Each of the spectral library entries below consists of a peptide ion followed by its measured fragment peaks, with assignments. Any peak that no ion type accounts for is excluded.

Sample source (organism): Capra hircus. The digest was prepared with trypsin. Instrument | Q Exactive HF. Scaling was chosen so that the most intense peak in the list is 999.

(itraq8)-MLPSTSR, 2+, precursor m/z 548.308
112.09 136 imm. R-NH3
158.09 224 y1-NH3
175.12 589 y1
245.13 177 y2-NH3
262.15 116 y2
268.13 239 internal-PST-H2O
286.14 96 internal-PST
346.17 142 y3-NH3
363.20 80 y3
373.17 78 internal-PSTS
408.25 169 a1
433.20 64 y4-NH3
436.25 999 b1
450.23 121 y4
521.34 158 a2
529.27 119 y5-H2O
530.26 446 y5-NH3
643.34 93 y6-NH3
660.37 463 y6
ID confidence: strong

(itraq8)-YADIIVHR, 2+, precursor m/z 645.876
110.07 822 imm. H
112.09 129 imm. R-NH3
136.08 244 imm. Y
158.09 137 y1-NH3
175.12 999 y1
237.14 191 internal-VH
295.15 381 y2-NH3
305.21 138 intact tag
312.18 130 y2
394.22 159 y3-NH3
411.24 135 y3
440.28 117 a1
468.27 218 b1
524.33 110 y4
539.31 114 b2
637.42 722 y5
654.34 705 b3
752.44 176 y6
767.42 274 b4
823.48 433 y7
880.50 230 b5
ID confidence: very strong

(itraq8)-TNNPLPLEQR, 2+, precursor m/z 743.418
112.09 101 imm. R-NH3
158.09 143 y1-NH3
175.12 678 y1
183.15 286 internal-PL-CO
211.14 275 internal-PL
286.15 229 y2-NH3
303.18 967 y2
305.21 80 intact tag
326.15 74 internal-NNP
340.19 241 internal-PLE
406.26 215 b1
432.22 79 y3
468.25 151 internal-PLEQ
502.29 91 b2-H2O
520.30 258 b2
606.35 108 a3
616.33 125 b3-H2O
617.32 154 b3-NH3
625.33 539 y5-NH3
634.34 724 b3
642.36 892 y5
731.40 201 b4
734.41 94 parent-H2O^2
734.90 116 parent-NH3^2
755.44 131 y6
827.45 73 b5-NH3
835.47 128 y7-NH3
844.48 261 b5
852.49 999 y7
949.51 162 y8-NH3
966.54 326 y8
1063.55 124 y9-NH3
1080.58 416 y9
ID confidence: very strong

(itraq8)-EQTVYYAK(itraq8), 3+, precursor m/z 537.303
101.07 155 imm. Q
102.05 69 imm. E
136.08 999 imm. Y
434.25 253 b1
451.32 338 y1
522.35 150 y2
562.31 167 b2
645.35 199 b3-H2O
663.36 196 b3
685.42 76 y3
762.42 103 b4
ID confidence: very strong